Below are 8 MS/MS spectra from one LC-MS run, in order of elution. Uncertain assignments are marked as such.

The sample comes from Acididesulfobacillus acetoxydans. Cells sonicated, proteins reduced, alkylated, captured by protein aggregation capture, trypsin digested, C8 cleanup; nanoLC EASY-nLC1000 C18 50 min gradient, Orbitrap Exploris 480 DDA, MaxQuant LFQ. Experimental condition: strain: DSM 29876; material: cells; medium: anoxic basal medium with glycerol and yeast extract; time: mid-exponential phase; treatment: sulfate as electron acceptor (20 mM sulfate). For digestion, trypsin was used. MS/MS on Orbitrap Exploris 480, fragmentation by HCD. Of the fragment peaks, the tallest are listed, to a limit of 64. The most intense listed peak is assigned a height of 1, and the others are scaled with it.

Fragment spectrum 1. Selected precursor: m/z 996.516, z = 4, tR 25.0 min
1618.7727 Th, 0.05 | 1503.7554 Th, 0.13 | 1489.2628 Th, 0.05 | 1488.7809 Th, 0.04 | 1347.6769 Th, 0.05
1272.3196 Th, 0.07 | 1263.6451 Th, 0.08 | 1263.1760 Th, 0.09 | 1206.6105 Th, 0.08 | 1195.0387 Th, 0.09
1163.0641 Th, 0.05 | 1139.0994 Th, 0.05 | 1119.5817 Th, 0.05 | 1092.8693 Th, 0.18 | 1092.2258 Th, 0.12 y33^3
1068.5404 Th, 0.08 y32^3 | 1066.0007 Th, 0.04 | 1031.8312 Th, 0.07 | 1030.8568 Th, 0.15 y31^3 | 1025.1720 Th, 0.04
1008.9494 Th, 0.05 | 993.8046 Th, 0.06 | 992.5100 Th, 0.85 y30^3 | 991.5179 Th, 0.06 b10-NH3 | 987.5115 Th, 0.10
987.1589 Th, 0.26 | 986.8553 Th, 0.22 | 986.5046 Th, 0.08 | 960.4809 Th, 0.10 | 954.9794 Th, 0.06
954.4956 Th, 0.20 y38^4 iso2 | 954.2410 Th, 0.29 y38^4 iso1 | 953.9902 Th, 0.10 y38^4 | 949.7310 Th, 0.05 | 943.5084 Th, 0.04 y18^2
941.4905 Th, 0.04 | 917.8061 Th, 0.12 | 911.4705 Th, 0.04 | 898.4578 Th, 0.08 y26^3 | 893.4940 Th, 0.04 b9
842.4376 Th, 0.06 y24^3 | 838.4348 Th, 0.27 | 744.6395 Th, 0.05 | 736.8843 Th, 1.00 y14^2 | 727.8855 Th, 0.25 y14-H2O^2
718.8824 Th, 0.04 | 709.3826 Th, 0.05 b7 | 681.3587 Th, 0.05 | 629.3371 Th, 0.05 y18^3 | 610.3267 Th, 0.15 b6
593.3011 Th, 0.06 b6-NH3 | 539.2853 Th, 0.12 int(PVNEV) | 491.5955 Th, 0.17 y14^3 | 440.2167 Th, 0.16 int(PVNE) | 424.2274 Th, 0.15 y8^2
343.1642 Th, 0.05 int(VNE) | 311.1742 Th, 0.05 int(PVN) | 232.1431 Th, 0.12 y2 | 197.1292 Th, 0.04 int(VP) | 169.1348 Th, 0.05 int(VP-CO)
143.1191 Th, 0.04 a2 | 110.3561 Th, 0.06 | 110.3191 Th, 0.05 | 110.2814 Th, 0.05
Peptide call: AVPVNEVALDPGAGPAPQADLDAKVDPRTVGDSGVRTDGR, good
PTMs: none
Elemental formula: C168H276N52O60

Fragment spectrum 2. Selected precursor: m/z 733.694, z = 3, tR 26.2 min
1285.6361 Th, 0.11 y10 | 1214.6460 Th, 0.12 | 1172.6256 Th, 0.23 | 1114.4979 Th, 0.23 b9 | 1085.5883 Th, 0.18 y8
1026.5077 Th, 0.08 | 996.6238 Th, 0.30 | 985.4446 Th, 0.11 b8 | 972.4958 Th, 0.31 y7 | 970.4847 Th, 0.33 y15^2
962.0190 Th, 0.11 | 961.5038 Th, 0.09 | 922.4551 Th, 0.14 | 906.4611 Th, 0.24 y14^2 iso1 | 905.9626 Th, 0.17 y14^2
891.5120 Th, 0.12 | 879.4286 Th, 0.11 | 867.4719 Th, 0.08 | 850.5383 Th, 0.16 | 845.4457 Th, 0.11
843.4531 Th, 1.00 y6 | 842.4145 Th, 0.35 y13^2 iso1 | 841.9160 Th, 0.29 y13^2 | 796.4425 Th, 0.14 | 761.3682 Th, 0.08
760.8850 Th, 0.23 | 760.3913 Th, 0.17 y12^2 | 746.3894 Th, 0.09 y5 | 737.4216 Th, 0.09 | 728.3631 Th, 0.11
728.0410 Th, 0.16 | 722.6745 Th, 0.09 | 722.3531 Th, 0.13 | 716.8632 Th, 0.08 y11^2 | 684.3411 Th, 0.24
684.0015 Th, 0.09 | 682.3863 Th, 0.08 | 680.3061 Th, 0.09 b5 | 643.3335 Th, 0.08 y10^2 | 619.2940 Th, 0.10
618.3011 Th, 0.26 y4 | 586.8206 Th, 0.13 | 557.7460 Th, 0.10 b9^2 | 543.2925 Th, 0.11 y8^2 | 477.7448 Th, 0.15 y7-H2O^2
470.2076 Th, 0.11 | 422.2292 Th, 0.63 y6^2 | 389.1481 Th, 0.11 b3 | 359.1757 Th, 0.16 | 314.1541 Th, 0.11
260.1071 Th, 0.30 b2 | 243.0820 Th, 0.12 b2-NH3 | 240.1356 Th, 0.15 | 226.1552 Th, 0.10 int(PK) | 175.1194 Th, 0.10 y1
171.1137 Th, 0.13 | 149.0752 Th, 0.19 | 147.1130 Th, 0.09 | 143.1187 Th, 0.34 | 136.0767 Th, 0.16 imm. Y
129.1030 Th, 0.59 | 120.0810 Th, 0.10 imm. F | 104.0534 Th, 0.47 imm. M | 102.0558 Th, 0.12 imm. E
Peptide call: MQEKYSFAEIEPKWQER, firm
PTMs: none
Elemental formula: C99H147N25O30S

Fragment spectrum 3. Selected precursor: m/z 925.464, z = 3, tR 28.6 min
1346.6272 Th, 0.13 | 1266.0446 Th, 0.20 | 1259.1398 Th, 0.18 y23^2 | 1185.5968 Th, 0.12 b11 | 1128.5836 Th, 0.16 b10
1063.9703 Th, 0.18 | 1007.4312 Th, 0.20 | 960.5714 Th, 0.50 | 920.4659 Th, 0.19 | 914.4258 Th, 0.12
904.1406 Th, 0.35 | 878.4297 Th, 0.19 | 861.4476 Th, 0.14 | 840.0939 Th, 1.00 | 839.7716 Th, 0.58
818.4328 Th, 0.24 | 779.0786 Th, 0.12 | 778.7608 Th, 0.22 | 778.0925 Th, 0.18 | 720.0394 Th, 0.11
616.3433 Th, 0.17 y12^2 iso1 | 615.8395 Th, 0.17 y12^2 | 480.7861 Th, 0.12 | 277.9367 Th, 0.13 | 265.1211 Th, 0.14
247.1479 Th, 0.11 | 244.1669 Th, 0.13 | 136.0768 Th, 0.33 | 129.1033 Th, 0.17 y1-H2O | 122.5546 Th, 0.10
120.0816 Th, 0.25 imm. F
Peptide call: AADPFDLRIEGPM(ox)DAGSKEGQLEALK, tentative

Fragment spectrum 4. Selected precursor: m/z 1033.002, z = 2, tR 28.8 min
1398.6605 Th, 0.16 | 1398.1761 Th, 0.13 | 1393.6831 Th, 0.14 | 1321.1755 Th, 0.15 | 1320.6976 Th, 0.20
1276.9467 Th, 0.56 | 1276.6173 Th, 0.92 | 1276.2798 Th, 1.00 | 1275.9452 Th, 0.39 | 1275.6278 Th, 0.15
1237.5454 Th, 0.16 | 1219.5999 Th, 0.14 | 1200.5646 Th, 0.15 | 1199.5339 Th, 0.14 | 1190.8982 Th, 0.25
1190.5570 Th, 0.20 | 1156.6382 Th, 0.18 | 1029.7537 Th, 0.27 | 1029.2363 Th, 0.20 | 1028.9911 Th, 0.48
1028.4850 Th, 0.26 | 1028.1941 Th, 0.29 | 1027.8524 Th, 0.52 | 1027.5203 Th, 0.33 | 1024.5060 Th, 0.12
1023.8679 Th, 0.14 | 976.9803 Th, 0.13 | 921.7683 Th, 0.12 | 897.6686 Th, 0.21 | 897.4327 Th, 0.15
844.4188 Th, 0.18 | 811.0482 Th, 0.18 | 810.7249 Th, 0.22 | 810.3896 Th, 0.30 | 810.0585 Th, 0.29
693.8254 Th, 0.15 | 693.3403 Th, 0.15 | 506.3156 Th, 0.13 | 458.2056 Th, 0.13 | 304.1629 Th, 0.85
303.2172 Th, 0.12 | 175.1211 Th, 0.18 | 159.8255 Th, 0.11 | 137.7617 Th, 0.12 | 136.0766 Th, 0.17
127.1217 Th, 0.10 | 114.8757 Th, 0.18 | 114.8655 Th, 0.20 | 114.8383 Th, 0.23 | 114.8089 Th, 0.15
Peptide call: unassigned

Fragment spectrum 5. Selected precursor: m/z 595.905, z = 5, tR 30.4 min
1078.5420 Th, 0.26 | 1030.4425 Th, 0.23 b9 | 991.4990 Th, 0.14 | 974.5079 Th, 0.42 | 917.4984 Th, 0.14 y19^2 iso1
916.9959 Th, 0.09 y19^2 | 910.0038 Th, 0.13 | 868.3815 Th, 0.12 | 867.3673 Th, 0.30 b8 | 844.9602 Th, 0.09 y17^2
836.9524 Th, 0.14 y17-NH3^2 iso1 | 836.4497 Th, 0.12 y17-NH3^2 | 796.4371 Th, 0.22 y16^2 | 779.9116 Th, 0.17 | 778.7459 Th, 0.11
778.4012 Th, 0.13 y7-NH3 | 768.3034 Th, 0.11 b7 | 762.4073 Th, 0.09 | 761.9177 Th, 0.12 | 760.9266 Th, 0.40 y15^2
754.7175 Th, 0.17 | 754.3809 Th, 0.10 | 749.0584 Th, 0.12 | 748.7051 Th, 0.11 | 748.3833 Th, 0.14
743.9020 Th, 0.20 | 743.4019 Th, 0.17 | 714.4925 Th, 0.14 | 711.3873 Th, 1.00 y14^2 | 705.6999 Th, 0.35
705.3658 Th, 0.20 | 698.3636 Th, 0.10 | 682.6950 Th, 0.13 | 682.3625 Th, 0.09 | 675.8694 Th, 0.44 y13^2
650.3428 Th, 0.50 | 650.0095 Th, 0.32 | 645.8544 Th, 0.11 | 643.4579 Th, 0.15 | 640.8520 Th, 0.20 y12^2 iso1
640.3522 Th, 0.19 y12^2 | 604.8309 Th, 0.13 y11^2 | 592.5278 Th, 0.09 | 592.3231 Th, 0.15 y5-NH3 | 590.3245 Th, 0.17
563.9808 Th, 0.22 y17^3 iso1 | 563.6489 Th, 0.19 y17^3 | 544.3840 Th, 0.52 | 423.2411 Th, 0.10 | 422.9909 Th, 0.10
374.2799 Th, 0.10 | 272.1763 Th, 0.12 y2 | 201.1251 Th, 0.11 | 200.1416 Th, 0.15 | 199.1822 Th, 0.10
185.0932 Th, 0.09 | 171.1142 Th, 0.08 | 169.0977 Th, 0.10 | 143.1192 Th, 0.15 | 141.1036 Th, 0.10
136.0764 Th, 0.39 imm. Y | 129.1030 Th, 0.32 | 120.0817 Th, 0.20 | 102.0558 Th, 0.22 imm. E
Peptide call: MGHPESEVYLSGPAVAAASAVRGEISHPR, good
PTMs: none
Elemental formula: C128H203N39O41S

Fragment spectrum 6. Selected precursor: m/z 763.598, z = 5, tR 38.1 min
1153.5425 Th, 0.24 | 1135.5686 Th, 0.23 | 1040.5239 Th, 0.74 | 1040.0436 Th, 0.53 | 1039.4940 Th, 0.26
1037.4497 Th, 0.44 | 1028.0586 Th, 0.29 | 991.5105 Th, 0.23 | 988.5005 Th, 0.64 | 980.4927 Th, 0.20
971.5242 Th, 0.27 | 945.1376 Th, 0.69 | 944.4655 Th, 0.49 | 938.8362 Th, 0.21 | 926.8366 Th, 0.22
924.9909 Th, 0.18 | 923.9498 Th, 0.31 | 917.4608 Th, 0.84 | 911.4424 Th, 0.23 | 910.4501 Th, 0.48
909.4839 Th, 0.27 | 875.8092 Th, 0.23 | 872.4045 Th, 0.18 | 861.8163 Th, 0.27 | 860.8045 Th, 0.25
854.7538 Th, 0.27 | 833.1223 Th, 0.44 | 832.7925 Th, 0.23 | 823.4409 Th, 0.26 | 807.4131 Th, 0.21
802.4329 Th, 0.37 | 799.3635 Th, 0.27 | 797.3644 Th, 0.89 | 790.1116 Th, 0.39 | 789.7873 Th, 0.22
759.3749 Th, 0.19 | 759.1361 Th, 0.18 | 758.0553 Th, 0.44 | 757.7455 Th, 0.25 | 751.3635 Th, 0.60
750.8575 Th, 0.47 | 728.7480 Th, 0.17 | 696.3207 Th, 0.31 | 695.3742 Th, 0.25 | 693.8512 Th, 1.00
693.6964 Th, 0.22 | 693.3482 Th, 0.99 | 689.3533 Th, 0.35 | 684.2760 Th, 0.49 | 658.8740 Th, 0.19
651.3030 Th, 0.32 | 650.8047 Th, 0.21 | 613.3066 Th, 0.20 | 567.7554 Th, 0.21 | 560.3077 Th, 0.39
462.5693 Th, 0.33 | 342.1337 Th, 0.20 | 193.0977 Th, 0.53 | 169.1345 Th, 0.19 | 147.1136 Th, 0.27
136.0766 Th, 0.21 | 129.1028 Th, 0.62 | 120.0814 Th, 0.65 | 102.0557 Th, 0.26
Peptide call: not identified
Several fragments fit a peptide of similar m/z: THMAQDIIENFADLEGQEVK [z=3] - 147.1136: y1, 560.3077: y5, 684.2760: b6, 797.3644: b7, 802.4329: y7, 910.4501: b8, 917.4608: y8, 988.5005: y9, 1039.4940: b9, 1135.5686: y10

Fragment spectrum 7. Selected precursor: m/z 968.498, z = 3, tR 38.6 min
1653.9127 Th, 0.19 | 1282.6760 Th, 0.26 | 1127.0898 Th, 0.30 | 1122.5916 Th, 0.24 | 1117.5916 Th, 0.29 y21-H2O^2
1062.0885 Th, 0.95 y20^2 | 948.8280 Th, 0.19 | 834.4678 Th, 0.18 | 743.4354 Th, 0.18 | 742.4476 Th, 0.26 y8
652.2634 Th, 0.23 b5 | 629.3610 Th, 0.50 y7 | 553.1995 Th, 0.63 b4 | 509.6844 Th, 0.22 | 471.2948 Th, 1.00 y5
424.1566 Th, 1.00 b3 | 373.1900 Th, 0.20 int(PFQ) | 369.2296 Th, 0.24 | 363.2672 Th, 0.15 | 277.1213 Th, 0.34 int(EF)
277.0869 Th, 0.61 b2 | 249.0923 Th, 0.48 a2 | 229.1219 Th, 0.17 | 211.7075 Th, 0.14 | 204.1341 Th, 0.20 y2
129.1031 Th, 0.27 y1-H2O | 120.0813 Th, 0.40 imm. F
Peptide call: M(ox)EFEVEPFQNFVQGNHLVIGTPGIGK, good
PTMs: oxidation on M1
Elemental formula: C132H199N33O39S

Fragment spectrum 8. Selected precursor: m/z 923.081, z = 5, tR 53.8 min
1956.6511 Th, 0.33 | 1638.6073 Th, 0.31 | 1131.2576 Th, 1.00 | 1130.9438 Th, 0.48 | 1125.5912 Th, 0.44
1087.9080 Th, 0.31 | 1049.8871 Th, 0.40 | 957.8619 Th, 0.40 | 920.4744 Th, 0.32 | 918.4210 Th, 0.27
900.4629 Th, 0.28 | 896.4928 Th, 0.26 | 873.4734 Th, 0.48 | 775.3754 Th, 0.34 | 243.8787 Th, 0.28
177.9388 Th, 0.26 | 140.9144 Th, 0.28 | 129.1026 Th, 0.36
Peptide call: unknown